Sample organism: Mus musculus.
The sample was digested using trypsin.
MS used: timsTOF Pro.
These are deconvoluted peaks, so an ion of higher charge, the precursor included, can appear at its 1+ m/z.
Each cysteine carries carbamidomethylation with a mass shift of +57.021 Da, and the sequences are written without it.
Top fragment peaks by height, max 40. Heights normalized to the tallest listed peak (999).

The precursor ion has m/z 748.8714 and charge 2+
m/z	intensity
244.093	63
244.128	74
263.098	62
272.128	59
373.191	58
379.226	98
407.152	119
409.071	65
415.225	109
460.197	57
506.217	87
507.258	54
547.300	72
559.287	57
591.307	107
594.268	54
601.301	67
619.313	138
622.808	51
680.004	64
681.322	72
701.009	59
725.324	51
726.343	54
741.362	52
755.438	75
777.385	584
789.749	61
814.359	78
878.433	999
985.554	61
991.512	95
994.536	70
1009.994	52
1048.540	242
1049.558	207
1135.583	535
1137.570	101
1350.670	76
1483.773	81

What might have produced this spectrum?
1) FDVSGLTTEQMLR (99%)

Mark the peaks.
ion	m/z
internal-VSG	244.128
b2	263.098
internal-TTEQ	460.197
b5	506.217
y4	547.300
y10-18^2+	559.287
a6	591.307
b6-18	601.301
b6	619.313
y6	777.385
y7	878.433
y8	991.512
y9	1048.540
y10	1135.583

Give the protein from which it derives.
Exopolyphosphatase PRUNE1 (Prune1, Q8BIW1), residues 223 to 235.

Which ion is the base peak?
The ion y7 accounts for m/z 878.433: the last 7 residues (TTEQMLR), charge 1+.

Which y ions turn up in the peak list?
y4, y6, y7, y8, y9 and y10.